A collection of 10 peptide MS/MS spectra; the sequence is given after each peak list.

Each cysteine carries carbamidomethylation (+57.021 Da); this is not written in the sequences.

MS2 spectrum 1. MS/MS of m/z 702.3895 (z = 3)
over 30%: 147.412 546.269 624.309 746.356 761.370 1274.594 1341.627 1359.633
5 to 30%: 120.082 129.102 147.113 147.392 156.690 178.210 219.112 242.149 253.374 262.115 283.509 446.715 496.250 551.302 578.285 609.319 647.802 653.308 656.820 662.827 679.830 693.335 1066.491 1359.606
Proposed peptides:
- [Gln->pyro-Glu]-QRDGALHMVGTLNDILIKK | very likely, 90%
Fragment matches: 761.37: b7, 1359.63: b13-17, 746.36: b14^2, 624.31: b6, 129.10: y1-18, 147.11: y1, 679.83: b13-18^2, 446.72: b8^2, 242.15: internal GAL, 496.25: b9^2

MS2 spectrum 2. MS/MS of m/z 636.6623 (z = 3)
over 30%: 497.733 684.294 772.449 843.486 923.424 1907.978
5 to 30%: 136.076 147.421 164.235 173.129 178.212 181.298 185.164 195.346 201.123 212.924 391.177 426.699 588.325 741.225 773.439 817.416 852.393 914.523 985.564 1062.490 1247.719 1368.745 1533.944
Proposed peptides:
- AREDPDPAAAAAALHYLR | very likely, 90%
Fragment matches: 684.29: b6, 923.42: b9, 843.49: y7, 497.73: b10^2, 772.45: y6, 1907.98: prec, 426.70: b8^2, 391.18: b7^2, 914.52: y8, 985.56: y9, 852.39: b8, 136.08: imm(Y), 588.33: y4

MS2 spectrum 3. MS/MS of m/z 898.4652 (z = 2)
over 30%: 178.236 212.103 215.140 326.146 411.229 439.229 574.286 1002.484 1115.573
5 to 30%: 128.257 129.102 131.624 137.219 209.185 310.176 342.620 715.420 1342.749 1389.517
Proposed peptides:
- ELPNNLINNSLYTYK | very likely, 90%
Fragment matches: 1002.48: y8, 1115.57: y9, 326.15: internal PNN, 439.23: internal LPNN, 212.10: internal PN, 574.29: y4, 215.14: a2, 310.18: y2, 129.10: y1-18

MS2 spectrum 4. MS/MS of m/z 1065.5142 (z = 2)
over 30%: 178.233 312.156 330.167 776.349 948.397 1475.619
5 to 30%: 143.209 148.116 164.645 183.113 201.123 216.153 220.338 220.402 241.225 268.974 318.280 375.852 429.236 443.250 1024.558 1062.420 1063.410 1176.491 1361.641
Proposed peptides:
- VTEVLIDAINNGDYDTYSK | very likely, 90%
Fragment matches: 330.17: b3, 1475.62: y13, 312.16: b3-18, 948.40: y8, 776.35: y6, 443.25: internal TEVL, 1176.49: y10, 429.24: b4, 183.11: b2-18, 201.12: b2

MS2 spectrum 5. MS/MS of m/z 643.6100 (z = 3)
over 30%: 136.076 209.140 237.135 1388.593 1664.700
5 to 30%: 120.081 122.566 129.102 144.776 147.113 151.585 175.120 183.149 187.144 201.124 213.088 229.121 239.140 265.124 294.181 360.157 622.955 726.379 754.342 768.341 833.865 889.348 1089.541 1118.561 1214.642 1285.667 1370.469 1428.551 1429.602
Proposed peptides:
- HVMEYNDLRDDFEM[Oxidation]V | very likely, 90%
Fragment matches: 1664.70: b13, 1388.59: b11, 209.14: a2, 237.14: b2, 136.08: imm(Y), 120.08: imm(F), 768.34: b12^2, 889.35: b7, 201.12: y2-64, 360.16: internal VME, 265.12: y2, 229.12: internal DL

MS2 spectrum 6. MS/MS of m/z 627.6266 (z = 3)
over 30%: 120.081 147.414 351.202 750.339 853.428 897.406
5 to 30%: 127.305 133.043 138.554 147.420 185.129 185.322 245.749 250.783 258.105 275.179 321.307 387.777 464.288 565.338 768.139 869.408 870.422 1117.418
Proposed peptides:
- ASDHPLEFMCQTLGFK | very likely, 90%
Fragment matches: 897.41: b8, 853.43: y7, 750.34: b7, 120.08: imm(F), 351.20: y3, 464.29: y4, 565.34: y5, 133.04: imm(C(cam))

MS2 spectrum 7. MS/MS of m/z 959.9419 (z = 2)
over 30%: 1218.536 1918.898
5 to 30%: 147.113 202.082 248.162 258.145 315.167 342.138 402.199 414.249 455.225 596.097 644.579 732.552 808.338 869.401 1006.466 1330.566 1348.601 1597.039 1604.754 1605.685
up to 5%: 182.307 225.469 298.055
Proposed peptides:
- NSLSAVEPDHGQASDYTK | very likely, 90%
Fragment matches: 1218.54: y11, 869.40: y8, 315.17: b3, 455.23: b5-18, 1006.47: y9, 202.08: b2, 147.11: y1, 248.16: y2, 1330.57: y12-17, 258.15: internal SAV, 402.20: b4

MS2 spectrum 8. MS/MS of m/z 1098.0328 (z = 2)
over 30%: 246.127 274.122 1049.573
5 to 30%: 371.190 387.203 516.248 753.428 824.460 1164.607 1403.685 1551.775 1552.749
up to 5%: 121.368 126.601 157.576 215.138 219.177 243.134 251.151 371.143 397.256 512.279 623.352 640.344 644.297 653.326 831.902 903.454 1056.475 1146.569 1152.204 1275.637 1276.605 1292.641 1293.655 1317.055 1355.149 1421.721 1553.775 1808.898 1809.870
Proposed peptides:
- CILEQMQQDPQALQDHLK | near certain, 99%
Fragment matches: 1049.57: y9, 274.12: b2, 246.13: a2, 1164.61: y10, 387.20: b3, 371.19: internal LEQ, 1403.69: y12-17, 516.25: b4, 753.43: y6, 1551.78: y13, 824.46: y7, 512.28: y4, 1275.64: y11-17, 640.34: y5, 397.26: y3, 644.30: b5, 251.15: internal HL, 1293.66: y11 isotope, 1146.57: y10-18, 1292.64: y11, 653.33: internal PQALQD, 243.13: internal LE, 831.90: y14-17^2, 215.14: internal LE-28

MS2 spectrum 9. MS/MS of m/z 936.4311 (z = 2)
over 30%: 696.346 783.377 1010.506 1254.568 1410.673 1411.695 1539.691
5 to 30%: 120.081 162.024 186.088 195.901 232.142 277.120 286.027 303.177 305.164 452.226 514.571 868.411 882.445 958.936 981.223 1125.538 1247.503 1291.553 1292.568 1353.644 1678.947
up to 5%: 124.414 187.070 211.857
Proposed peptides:
- GGAFEGVEDQVSPFGYGR | near certain, 99%
Fragment matches: 1254.57: y11, 783.38: y7, 1410.67: y13, 696.35: y6, 1010.51: y9, 1539.69: y14, 882.45: y8, 120.08: imm(F), 1125.54: y10, 186.09: b3, 1353.64: y12, 452.23: y4, 277.12: internal FE, 232.14: y2, 187.07: internal EG

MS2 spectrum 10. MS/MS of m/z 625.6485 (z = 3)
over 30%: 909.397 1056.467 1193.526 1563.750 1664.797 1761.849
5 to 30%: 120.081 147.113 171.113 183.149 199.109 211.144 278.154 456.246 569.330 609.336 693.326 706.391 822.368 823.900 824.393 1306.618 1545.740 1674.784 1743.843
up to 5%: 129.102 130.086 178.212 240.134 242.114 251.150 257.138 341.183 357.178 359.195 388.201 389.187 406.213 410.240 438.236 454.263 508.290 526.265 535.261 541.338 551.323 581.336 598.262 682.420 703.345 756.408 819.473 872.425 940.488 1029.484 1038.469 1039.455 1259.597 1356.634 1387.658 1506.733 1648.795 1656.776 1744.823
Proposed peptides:
- LPTGTVLHFSEGTEQMK | near certain, 99%
Fragment matches: 1761.85: y16, 1664.80: y15, 1056.47: y9, 1193.53: y10, 909.40: y8, 1563.75: y14, 1306.62: y11, 693.33: y6, 822.37: y7, 183.15: a2, 824.39: y15-17^2, 278.15: y2, 171.11: internal PT-28, 569.33: b6, 199.11: internal PT, 211.14: b2, 823.90: y15-18^2, 1545.74: y14-18, 147.11: y1, 120.08: imm(F), 1743.84: y16-18, 456.25: internal PTGTV, 1506.73: y13, 406.21: y3, 1744.82: y16-17, 410.24: b8^2, 389.19: y3-17, 872.43: y16-18^2, 535.26: y4, 129.10: y1-18, 130.09: y1-17, 1387.66: y12-18, 357.18: internal PTGT, 541.34: a6, 703.35: y12^2, 251.15: internal LH, 388.20: y3-18, 551.32: b6-18, 682.42: b7, 359.20: internal TGTV, 819.47: b8

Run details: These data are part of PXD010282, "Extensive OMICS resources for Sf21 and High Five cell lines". Species in the dataset: Spodoptera frugiperda and Trichoplusia ni. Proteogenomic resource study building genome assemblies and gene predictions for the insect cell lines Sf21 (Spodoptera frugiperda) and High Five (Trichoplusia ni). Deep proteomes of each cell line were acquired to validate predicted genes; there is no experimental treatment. Digestion was done with trypsin. Fragment m/z values are singly charged equivalents where a charge could be assigned, and as recorded otherwise.